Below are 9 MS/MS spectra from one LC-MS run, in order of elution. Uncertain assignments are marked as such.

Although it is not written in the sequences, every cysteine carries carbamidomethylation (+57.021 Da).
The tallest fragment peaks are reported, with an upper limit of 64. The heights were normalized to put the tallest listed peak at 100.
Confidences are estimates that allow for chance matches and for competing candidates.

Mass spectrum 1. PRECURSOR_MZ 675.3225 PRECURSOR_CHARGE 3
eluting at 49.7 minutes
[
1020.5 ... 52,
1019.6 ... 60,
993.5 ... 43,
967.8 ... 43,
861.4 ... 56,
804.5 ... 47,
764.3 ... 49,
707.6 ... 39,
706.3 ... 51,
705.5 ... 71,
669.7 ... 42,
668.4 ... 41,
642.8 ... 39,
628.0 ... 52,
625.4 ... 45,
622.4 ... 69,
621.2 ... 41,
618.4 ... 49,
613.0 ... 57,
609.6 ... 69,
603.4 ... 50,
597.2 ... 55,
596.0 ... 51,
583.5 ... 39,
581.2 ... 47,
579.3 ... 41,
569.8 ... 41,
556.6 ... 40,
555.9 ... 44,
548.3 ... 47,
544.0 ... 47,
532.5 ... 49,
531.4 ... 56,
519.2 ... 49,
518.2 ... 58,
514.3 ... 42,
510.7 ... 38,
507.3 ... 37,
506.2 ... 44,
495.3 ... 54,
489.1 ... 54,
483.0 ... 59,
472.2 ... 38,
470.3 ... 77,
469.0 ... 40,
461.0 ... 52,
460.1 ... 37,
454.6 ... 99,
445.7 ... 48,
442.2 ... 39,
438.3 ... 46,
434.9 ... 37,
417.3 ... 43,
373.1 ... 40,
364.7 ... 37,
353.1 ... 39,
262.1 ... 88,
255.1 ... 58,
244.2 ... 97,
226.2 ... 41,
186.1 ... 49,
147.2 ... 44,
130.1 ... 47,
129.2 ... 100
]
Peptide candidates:
1) ANS[Phospho]PKKPSDGTGVSASDTPK (prob. 0.90)
2) ANSPKKPS[Phospho]DGTGVSASDTPK (prob. 0.05)
Modified residues: phosphorylation on S3 | Error: +9.7 ppm | Cleavages seen: 10 of 19 | Organism: Saccharomyces cerevisiae | Observed mass: 2022.946 Da | Order not shown by the fragments: A1-N2, P4-D9, G10-T11, A15-S16, D17-T18
Peak labels for the leading candidate:
147.2 → y1
244.2 → y2
460.1 → y4
618.4 → y6
705.5 → y7
804.5 → y8
861.4 → y9
1019.6 → y11
510.7 → y11++
186.1 → b2
353.1 → b3
483.0 → b10-H3PO4++ or y15+++
642.8 → precursor-H3PO4+++
669.7 → precursor-H2O+++

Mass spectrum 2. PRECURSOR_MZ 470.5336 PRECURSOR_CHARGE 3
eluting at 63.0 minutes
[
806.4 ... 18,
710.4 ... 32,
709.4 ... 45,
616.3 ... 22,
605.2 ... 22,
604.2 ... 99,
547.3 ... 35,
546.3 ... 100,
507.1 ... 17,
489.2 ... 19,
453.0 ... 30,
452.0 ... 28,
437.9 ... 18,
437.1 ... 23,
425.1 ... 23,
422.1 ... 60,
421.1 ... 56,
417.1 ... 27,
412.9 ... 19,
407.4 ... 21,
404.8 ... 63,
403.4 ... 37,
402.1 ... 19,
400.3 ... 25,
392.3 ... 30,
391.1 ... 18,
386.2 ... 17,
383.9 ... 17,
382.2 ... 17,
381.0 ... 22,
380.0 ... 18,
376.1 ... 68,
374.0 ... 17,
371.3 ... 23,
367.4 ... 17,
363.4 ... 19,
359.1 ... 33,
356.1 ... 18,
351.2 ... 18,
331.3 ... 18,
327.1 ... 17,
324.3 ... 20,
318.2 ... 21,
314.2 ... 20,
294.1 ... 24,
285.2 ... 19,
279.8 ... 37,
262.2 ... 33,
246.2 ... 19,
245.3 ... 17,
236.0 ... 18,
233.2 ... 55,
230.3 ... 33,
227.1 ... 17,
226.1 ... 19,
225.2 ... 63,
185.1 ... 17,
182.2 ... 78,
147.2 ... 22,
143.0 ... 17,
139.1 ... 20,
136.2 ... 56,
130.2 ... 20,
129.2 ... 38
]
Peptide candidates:
1) HSS[Phospho]PDPYGINDK (prob. 0.85)
2) HS[Phospho]SPDPYGINDK (prob. 0.15)
Modified residues: phosphorylation on S3 | Error: +9.2 ppm | Cleavages seen: 9 of 11 | Organism: Saccharomyces cerevisiae | Observed mass: 1408.579 Da | Order not shown by the fragments: H1-S2, G8-I9
Peak labels for the leading candidate:
147.2 → y1
262.2 → y2
376.1 → y3
546.3 → y5
709.4 → y6
806.4 → y7
225.2 → b2
392.3 → b3
489.2 → b4
604.2 → b5
351.2 → b6++
294.1 → b3-H3PO4
383.9 → b7-H3PO4++
245.3 → b4++ or y4++
136.2 → Y immonium
547.3 → y5 iso1
605.2 → b5 iso1

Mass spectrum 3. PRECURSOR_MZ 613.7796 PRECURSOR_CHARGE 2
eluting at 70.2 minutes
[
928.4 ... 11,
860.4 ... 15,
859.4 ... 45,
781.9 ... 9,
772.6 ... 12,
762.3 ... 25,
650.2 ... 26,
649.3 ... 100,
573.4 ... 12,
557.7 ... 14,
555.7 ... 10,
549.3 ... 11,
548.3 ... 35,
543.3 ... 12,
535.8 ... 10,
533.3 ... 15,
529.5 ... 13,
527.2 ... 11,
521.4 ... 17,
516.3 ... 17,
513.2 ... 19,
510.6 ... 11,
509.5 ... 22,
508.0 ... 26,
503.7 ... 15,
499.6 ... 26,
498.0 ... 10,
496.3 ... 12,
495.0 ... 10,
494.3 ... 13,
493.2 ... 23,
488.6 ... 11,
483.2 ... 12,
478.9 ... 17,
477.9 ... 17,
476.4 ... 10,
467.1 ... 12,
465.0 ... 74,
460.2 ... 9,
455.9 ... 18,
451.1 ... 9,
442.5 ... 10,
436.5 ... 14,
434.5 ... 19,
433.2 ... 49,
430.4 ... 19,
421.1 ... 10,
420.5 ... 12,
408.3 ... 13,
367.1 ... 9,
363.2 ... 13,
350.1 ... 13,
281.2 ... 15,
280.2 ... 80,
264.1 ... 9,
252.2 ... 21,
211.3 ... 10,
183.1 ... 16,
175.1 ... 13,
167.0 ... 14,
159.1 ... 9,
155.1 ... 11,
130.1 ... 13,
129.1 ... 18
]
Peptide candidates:
1) LS[Phospho]SPLTDSGNR (prob. 0.60)
2) LSS[Phospho]PLTDSGNR (prob. 0.40)
Organism: Saccharomyces cerevisiae | Observed mass: 1225.545 Da
Peak labels for the leading candidate:
175.1 → y1
433.2 → y4
548.3 → y5
649.3 → y6
762.3 → y7
859.4 → y8
430.4 → y8++
465.0 → b4
928.4 → y9-H2O
183.1 → b2-H3PO4
350.1 → b3-H2O
367.1 → b4-H3PO4
549.3 → y5 iso1
650.2 → y6 iso1
860.4 → y8 iso1

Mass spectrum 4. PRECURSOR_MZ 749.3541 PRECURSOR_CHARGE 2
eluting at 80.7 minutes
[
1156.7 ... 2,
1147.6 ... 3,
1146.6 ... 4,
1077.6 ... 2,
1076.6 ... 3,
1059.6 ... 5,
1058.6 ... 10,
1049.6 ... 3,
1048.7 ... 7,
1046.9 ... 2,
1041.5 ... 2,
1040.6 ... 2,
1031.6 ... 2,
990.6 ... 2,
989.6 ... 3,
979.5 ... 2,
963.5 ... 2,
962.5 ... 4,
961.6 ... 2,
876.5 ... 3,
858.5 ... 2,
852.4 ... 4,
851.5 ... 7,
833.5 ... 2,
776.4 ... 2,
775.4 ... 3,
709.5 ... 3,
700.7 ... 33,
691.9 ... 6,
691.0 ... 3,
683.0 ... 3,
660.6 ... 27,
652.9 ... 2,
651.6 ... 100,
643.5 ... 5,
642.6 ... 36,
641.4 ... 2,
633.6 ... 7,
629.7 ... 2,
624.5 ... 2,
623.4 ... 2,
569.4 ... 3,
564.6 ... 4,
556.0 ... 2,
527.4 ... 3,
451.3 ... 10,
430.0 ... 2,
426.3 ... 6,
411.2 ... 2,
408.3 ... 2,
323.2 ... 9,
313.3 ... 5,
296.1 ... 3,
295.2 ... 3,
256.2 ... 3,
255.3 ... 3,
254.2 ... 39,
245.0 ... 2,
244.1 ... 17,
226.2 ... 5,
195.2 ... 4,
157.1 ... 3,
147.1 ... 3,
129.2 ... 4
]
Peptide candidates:
1) RPS[Phospho]QPLNTLS[Phospho]PK (prob. 0.85)
2) RPSQPLNT[Phospho]LS[Phospho]PK (prob. 0.10)
Modified residues: phosphorylation on S3 and phosphorylation on S10 | Error: +9.8 ppm | Cleavages seen: 4 of 11 | Organism: Saccharomyces cerevisiae | Observed mass: 1496.694 Da | Order not shown by the fragments: R1-P2, S3-L9
Peak labels for the leading candidate:
147.1 → y1
244.1 → y2
411.2 → y3
254.2 → b2
313.3 → y3-H3PO4
426.3 → y4-H3PO4
527.4 → y5-H3PO4
641.4 → y6-H3PO4
851.5 → y8-H3PO4
979.5 → y9-H3PO4
1146.6 → y10-H3PO4
323.2 → b3-H3PO4
451.3 → b4-H3PO4
775.4 → b7-H3PO4
876.5 → b8-H3PO4
989.6 → b9-H3PO4
1156.7 → b10-H3PO4
700.7 → precursor-H3PO4++
1147.6 → y10-H3PO4 iso1

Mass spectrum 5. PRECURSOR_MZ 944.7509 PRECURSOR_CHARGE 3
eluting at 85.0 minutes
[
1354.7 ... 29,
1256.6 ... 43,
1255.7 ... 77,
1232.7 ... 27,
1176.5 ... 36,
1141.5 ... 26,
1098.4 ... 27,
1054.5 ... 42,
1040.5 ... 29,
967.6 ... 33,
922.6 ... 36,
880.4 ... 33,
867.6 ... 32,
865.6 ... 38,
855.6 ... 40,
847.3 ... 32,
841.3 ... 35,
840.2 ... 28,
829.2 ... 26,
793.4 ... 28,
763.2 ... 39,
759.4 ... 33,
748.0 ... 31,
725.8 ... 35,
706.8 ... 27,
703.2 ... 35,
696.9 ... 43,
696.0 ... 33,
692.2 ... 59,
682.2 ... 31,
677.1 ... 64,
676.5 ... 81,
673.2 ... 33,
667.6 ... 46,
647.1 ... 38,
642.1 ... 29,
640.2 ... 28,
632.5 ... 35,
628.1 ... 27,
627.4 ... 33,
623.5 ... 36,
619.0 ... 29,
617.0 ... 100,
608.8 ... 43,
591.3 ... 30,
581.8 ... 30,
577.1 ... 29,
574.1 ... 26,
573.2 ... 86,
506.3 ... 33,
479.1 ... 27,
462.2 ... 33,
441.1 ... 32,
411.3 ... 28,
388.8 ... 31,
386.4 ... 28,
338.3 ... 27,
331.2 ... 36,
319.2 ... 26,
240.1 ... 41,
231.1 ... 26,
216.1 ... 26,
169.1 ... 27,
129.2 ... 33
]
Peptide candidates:
1) SPQQFQHS[Phospho]PDFVVGGSSSSTTENNSK (prob. 0.80)
2) S[Phospho]PQQFQHSPDFVVGGSSSSTTENNSK (prob. 0.20)
Organism: Saccharomyces cerevisiae | Observed mass: 2831.231 Da
Peak labels for the leading candidate:
462.2 → y4
591.3 → y5
692.2 → y6
793.4 → y7
880.4 → y8
967.6 → y9
1054.5 → y10
1141.5 → y11
1255.7 → y13
628.1 → y13++
1354.7 → y14
706.8 → y20+++
1232.7 → b10
617.0 → b10++
129.2 → y1-H2O
216.1 → y2-H2O
441.1 → b4 or y8++
1256.6 → y13 iso1

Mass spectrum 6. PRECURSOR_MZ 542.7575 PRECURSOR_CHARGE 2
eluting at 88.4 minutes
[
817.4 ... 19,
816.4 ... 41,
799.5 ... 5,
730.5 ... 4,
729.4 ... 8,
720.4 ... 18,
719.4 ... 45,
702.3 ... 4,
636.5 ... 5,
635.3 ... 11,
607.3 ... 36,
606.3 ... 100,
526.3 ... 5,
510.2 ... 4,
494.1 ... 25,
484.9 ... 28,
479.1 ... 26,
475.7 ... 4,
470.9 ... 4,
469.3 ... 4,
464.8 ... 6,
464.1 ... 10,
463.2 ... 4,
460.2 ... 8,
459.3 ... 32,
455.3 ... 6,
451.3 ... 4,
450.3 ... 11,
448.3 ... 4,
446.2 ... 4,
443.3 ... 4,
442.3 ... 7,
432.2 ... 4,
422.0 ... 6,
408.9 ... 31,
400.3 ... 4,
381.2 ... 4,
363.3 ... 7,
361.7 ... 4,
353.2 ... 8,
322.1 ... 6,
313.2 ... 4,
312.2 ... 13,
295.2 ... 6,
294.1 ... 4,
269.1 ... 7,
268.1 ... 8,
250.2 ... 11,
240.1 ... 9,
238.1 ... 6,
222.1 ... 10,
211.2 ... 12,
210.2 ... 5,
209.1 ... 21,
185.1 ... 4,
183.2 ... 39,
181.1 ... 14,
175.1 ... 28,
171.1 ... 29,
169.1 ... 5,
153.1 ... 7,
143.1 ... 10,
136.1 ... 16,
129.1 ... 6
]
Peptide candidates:
1) ST[Phospho]PIFFHR (prob. 0.85)
2) S[Phospho]TPIFFHR (prob. 0.10)
Modified residues: phosphorylation on T2 | Error: +9.4 ppm | Cleavages seen: 6 of 7 | Organism: Saccharomyces cerevisiae | Observed mass: 1083.500 Da | Order not shown by the fragments: S1-T2
Peak labels for the leading candidate:
175.1 → y1
312.2 → y2
459.3 → y3
606.3 → y4
719.4 → y5
816.4 → y6
408.9 → y6++
269.1 → b2
479.1 → b4
294.1 → y2-H2O
295.2 → y2-NH3
442.3 → y3-NH3
702.3 → y5-NH3
799.5 → y6-NH3
450.3 → y7-H3PO4++
171.1 → b2-H3PO4
268.1 → b3-H3PO4
381.2 → b4-H3PO4
494.1 → precursor-H3PO4++
460.2 → y3 iso1
607.3 → y4 iso1
720.4 → y5 iso1
817.4 → y6 iso1

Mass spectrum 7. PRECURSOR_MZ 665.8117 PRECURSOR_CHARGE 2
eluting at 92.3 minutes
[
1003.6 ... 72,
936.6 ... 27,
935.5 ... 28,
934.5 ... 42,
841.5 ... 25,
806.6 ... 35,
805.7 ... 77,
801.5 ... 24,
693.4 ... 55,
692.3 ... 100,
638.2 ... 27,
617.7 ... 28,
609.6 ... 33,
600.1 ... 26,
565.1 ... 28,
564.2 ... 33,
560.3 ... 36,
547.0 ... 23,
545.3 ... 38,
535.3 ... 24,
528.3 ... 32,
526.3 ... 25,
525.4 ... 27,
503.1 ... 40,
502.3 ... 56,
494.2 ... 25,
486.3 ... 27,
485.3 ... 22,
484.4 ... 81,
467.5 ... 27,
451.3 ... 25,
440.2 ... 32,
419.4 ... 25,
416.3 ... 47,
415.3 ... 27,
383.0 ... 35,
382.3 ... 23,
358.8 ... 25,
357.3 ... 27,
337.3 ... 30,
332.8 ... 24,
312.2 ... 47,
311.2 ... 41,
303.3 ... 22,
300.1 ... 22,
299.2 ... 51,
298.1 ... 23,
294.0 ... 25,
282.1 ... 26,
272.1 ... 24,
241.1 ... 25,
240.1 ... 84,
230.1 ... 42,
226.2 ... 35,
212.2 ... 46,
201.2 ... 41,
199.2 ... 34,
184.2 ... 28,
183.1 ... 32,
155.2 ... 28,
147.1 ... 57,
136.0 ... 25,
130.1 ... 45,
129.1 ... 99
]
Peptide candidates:
1) NDS[Phospho]ELFELRK (prob. 0.99)
Modified residues: phosphorylation on S3 | Error: +9.2 ppm | Cleavages seen: 7 of 9 | Organism: Saccharomyces cerevisiae | Observed mass: 1329.609 Da | Order not shown by the fragments: N1-D2, E4-L5
Peak labels:
147.1 → y1
303.3 → y2
416.3 → y3
545.3 → y4
692.3 → y5
934.5 → y7
230.1 → b2
129.1 → y1-H2O
1003.6 → y8-H3PO4
502.3 → y8-H3PO4++
299.2 → b3-H3PO4
693.4 → y5 iso1
935.5 → y7 iso1

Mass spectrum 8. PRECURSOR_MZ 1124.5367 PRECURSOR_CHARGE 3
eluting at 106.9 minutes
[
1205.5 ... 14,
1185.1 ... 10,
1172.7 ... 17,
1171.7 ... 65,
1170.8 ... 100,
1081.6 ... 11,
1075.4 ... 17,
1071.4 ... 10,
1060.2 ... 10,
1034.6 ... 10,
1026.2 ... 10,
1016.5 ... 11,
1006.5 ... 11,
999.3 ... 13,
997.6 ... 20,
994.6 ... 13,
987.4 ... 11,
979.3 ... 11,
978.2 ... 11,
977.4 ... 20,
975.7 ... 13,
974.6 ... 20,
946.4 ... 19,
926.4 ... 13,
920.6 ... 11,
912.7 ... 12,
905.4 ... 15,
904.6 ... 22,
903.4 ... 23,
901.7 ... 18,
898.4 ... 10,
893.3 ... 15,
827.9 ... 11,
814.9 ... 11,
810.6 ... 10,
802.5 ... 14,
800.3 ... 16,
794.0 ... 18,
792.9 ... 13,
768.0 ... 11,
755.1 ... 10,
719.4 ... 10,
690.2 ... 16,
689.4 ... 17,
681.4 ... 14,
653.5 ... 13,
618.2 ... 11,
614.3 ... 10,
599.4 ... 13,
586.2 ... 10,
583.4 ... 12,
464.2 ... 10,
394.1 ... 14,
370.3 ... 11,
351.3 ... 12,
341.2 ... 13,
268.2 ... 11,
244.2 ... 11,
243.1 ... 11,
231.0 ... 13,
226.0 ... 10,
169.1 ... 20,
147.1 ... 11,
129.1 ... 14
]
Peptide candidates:
1) KKGSGEDDEEETETT[Phospho]PTSTVPVATIAQETLK (prob. 0.40)
2) KKGSGEDDEEETETTPTS[Phospho]TVPVATIAQETLK (prob. 0.15)
3) KKGSGEDDEEETETTPTST[Phospho]VPVATIAQETLK (prob. 0.10)
4) KKGSGEDDEEETETTPT[Phospho]STVPVATIAQETLK (prob. 0.10)
5) something else (prob. 0.25)
Observed mass: 3370.588 Da
Peak labels for the leading candidate:
147.1 → y1
618.2 → y5
689.4 → y6
802.5 → y7
903.4 → y8
974.6 → y9
1170.8 → y11
946.4 → b9
1075.4 → b10
653.5 → b12++
243.1 → y2-NH3
920.6 → y18-H3PO4++
898.4 → b16-H2O++
129.1 → y1-H2O or b2++
800.3 → b8-NH3 or b22+++
975.7 → y9 iso1
1171.7 → y11 iso1

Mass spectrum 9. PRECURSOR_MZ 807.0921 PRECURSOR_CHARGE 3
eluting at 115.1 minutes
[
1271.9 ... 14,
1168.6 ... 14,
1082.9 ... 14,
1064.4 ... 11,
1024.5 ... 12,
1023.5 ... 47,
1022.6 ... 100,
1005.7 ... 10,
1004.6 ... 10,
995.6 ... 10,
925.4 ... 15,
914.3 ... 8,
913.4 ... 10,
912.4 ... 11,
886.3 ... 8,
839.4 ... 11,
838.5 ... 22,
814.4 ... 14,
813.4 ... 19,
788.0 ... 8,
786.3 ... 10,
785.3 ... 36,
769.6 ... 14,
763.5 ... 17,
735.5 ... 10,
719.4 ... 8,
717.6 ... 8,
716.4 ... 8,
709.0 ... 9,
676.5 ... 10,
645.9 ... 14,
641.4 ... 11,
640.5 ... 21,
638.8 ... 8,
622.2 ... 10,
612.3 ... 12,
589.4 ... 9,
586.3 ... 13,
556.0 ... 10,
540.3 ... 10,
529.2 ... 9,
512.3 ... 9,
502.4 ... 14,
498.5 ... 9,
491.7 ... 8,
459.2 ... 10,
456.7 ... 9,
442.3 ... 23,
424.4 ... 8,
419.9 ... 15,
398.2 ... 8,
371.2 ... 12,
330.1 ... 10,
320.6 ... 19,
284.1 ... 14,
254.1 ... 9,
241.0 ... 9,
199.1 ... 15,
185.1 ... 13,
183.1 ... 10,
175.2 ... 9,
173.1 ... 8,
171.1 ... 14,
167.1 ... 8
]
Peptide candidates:
1) RYS[Phospho]LNVVTSPSIPSPTPSAPIR (prob. 0.60)
2) RY[Phospho]SLNVVTSPSIPSPTPSAPIR (prob. 0.30)
Organism: Saccharomyces cerevisiae | Observed mass: 2418.254 Da
Peak labels for the leading candidate:
175.2 → y1
640.5 → y6
838.5 → y8
419.9 → y8++
925.4 → y9
1022.6 → y10
813.4 → b6
912.4 → b7
1004.6 → y10-H2O
459.2 → a3
785.3 → a6
641.4 → y6 iso1
839.4 → y8 iso1
1023.5 → y10 iso1

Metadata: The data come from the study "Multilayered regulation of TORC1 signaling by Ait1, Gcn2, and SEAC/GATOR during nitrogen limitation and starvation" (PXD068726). The origin of the sample is Saccharomyces cerevisiae. The study examines how the TORC1 regulators Ait1, Gcn2 and SEAC/GATOR tune TORC1 signalling in budding yeast as cells shift from glutamine to proline medium and then to complete nitrogen starvation. Phosphoproteomics, with total protein measured from the enrichment flow-through, is compared across mutant strains and nitrogen conditions. Proteolysis was carried out with trypsin. Instrument used: Orbitrap Fusion Lumos. MS2 resolution: low (0.5 m/z tolerance).